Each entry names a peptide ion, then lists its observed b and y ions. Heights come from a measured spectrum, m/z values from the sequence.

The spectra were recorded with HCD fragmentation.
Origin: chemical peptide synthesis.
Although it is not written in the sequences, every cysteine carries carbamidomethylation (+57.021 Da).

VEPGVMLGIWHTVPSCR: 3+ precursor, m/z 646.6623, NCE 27
(229.118,28%) [b(2)], (428.708,5%) [y(7)²⁺], (482.261,1%) [b(5)], (519.234,25%) [y(4)], (521.748,3%) [y(8)²⁺], (606.801,18%) [y(10)²⁺]
(613.301,1%) [b(6)], (618.303,7%) [y(5)], (663.343,15%) [y(11)²⁺], (719.350,13%) [y(6)], (728.863,31%) [y(12)²⁺], (778.397,11%) [y(13)²⁺]
(806.908,22%) [y(14)²⁺], (855.434,100%) [y(15)²⁺], (1042.489,7%) [y(8)], (1212.594,3%) [y(10)]

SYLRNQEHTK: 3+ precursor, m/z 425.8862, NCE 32
(147.113,16%) [y(1)], (248.160,14%) [y(2)], (251.103,10%) [b(2)], (385.219,6%) [y(3)], (456.736,17%) [y(7)²⁺], (513.278,100%) [y(8)²⁺]
(594.810,22%) [y(9)²⁺]

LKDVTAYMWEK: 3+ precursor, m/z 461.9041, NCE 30
(147.113,18%) [y(1)], (242.186,8%) [b(2)], (276.155,30%) [y(2)], (279.168,7%) [b(5)²⁺], (297.141,3%) [y(4)²⁺], (314.687,3%) [b(6)²⁺]
(357.213,11%) [b(3)], (378.673,13%) [y(5)²⁺], (456.282,6%) [b(4)], (462.235,100%) [y(3)], (557.329,14%) [b(5)], (593.275,97%) [y(4)]
(628.366,31%) [b(6)], (756.339,61%) [y(5)], (791.430,11%) [b(7)], (827.376,27%) [y(6)], (928.423,2%) [y(7)]

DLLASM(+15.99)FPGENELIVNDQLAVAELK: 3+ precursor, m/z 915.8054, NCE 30
(147.113,26%) [y(1)], (229.118,73%) [b(2)], (260.197,31%) [y(2)], (342.202,61%) [b(3)], (389.239,16%) [y(3)], (413.239,36%) [b(4)]
(460.277,64%) [y(4)], (500.271,8%) [b(5)], (559.345,31%) [y(5)], (600.335,7%) [y(11)²⁺], (630.382,59%) [y(6)], (647.307,20%) [b(6)]
(743.466,24%) [y(7)], (871.525,19%) [y(8)], (976.520,38%) [y(18)²⁺], (986.552,42%) [y(9)], (1050.055,20%) [y(19)²⁺], (1100.595,100%) [y(10)]
(1199.663,100%) [y(11)], (1312.747,34%) [y(12)], (1320.578,32%) [b(12)], (1433.662,9%) [b(13)]

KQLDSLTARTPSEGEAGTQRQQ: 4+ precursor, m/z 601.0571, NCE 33
(147.076,87%) [y(1)], (257.161,10%) [b(2)], (275.135,5%) [y(2)], (280.151,5%) [y(4)²⁺], (330.675,16%) [y(5)²⁺], (343.198,5%) [b(6)²⁺]
(370.245,12%) [b(3)], (393.721,4%) [b(7)²⁺], (394.704,9%) [y(7)²⁺], (431.236,46%) [y(3)], (485.272,16%) [b(4)], (495.595,1%) [b(14)³⁺]
(507.291,6%) [b(9)²⁺], (539.264,3%) [y(15)³⁺], (557.814,15%) [b(10)²⁺], (559.295,64%) [y(4)], (562.288,3%) [b(16)³⁺], (572.304,22%) [b(5)]
(581.295,2%) [b(17)³⁺], (614.978,3%) [b(18)³⁺], (649.857,31%) [b(12)²⁺], (660.342,40%) [y(5)], (685.388,17%) [b(6)], (709.698,8%) [b(20)³⁺]
(714.378,44%) [b(13)²⁺], (717.364,96%) [y(6)], (742.889,80%) [b(14)²⁺], (752.384,8%) [b(21)³⁺], (786.436,4%) [b(7)], (788.401,36%) [y(7)]
(807.410,100%) [b(15)²⁺], (842.929,16%) [b(16)²⁺], (857.473,4%) [b(8)], (871.439,10%) [b(17)²⁺], (974.465,9%) [y(9)]

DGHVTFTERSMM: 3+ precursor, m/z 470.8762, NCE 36
(150.058,100%) [y(1)], (173.056,1%) [b(2)], (255.619,2%) [b(5)²⁺], (281.099,3%) [y(2)], (310.115,94%) [b(3)], (377.665,1%) [y(6)²⁺]
(379.677,3%) [b(7)²⁺], (409.183,38%) [b(4)], (510.231,38%) [b(5)], (522.249,26%) [b(9)²⁺], (524.232,19%) [y(4)], (565.765,34%) [b(10)²⁺]
(631.285,7%) [b(11)²⁺], (653.275,45%) [y(5)], (657.299,8%) [b(6)], (754.322,37%) [y(6)], (901.391,3%) [y(7)]

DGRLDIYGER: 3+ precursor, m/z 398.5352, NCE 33
(173.056,1%) [b(2)], (175.119,29%) [y(1)], (181.095,1%) [y(3)²⁺], (262.627,3%) [y(4)²⁺], (279.138,3%) [b(5)²⁺], (304.162,5%) [y(2)]
(319.169,1%) [y(5)²⁺], (329.157,7%) [b(3)], (361.183,67%) [y(3)], (442.241,16%) [b(4)], (511.275,1%) [y(8)²⁺], (524.246,44%) [y(4)]
(557.268,100%) [b(5)], (637.330,2%) [y(5)], (670.352,17%) [b(6)], (752.357,1%) [y(6)]

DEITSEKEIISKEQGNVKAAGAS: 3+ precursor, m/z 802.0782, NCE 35
(106.050,8%) [y(1)], (177.087,8%) [y(2)], (234.108,2%) [y(3)], (245.077,100%) [b(2)], (305.146,3%) [y(4)], (358.161,18%) [b(3)]
(376.183,5%) [y(5)], (459.209,11%) [b(4)], (466.714,1%) [b(8)²⁺], (504.278,17%) [y(6)], (580.307,7%) [y(12)²⁺], (603.346,4%) [y(7)]
(623.823,4%) [y(13)²⁺], (675.283,3%) [b(6)], (680.365,4%) [y(14)²⁺], (717.389,4%) [y(8)], (736.907,2%) [y(15)²⁺], (751.883,3%) [b(13)²⁺]
(774.410,11%) [y(9)], (801.428,12%) [y(16)²⁺], (815.912,2%) [b(14)²⁺], (865.476,4%) [y(17)²⁺], (901.444,3%) [b(16)²⁺], (902.469,6%) [y(10)]
(929.997,2%) [y(18)²⁺], (932.421,15%) [b(8)], (950.979,4%) [b(17)²⁺], (973.513,5%) [y(19)²⁺], (1024.037,6%) [y(20)²⁺], (1031.512,7%) [y(11)]
(1045.505,12%) [b(9)], (1158.589,4%) [b(10)], (1159.607,5%) [y(12)], (1245.621,2%) [b(11)], (1246.639,7%) [y(13)]